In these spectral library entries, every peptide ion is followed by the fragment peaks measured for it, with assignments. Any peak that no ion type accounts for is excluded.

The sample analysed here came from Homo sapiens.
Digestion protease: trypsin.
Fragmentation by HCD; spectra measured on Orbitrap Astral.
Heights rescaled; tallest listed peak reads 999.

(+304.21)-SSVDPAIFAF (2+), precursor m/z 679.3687
(693.371, 999) "b4+"
(861.457, 782) "b6+"
(120.081, 494) "F immonium"
(166.085, 294) "y1+"
(974.545, 202) "b7+"
(790.429, 165) "b5+"
(578.344, 155) "b3+"
(384.193, 145) "y3+"
(568.302, 99) "y5+"
(169.096, 92) "internal PA"
Conf.: 99%

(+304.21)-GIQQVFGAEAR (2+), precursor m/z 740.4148
(246.155, 999) "y2+"
(731.435, 819) "b4+"
(175.119, 561) "y1+"
(362.239, 503) "b1+"
(650.335, 373) "y6+"
(229.134, 306) "y2-NH3+"
(860.425, 282) "y8-NH3+"
(475.322, 254) "b2+"
(1005.517, 237) "y9+"
(158.092, 182) "y1-NH3+"
Conf.: 99%

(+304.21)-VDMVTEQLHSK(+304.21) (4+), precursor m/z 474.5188
(519.309, 999) "b2+"
(573.824, 741) "y7++"
(538.352, 564) "y2+"
(650.351, 516) "b3+"
(110.071, 392) "H immonium"
(305.215, 181) "intact tag"
(451.319, 180) "y1+"
(675.408, 172) "y3+"
(359.155, 150) "internal TEQ"
(564.817, 141) "y7-H2O++"
(231.096, 116) "internal TE"
(788.497, 115) "y4+"
(623.356, 112) "y8++"
(523.301, 108) "y6++"
(622.356, 101) "a3+"
(450.266, 97) "y5-NH3++"
(338.209, 95) "y3++"
(203.102, 79) "internal TE-CO"
(404.282, 77) "b1+"
(749.422, 65) "b4+"
Conf.: 99%